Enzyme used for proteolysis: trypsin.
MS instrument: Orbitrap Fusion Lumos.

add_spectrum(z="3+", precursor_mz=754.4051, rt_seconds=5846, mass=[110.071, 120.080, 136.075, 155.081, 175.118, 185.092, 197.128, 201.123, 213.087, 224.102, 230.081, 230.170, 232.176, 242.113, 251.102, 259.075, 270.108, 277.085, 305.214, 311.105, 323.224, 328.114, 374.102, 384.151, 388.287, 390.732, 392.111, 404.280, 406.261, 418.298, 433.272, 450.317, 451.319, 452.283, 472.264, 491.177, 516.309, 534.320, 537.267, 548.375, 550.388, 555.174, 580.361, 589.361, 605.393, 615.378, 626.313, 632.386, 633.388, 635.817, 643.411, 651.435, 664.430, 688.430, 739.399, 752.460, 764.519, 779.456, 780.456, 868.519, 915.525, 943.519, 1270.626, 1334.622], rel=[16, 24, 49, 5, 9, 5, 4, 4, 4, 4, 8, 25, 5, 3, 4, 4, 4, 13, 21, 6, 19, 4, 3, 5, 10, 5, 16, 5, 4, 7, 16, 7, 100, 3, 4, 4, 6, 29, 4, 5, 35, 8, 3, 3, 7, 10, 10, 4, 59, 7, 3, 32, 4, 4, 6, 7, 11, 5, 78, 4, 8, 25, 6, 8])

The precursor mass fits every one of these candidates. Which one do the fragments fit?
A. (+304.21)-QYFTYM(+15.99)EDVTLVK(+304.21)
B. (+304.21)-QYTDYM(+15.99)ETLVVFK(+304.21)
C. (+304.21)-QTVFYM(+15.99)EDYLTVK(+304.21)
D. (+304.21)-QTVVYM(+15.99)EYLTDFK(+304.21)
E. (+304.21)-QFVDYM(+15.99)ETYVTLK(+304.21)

Result: C, (+304.21)-QTVFYM(+15.99)EDYLTVK(+304.21). Matched b and y ions: 4 for A, 2 for B, 10 for C, 4 for D and 4 for E.

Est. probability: 99%
Matched peaks:
- y1, 451.319
- b4, 780.456
- b3, 633.388
- Imm-Y, 136.075
- y2, 550.388
- y3, 651.435
- b2, 534.320
- b5, 943.519
- Imm-F, 120.080
- whole tag, 305.214
- M(+15.99)ED internal, 392.111
- b1, 433.272
- M(+15.99)E internal, 277.085
- y4, 764.519
- b3-H2O, 615.378
- a5, 915.525
- b8, 1334.622
- YM(+15.99)ED internal, 555.174
- a3, 605.393
- a4, 752.460
- b2-H2O, 516.309
- b8-CH4SO, 1270.626
- YM(+15.99) internal, 311.105
- TV internal, 201.123
- M(+15.99)E-H2O internal, 259.075
- M(+15.99)ED-H2O internal, 374.102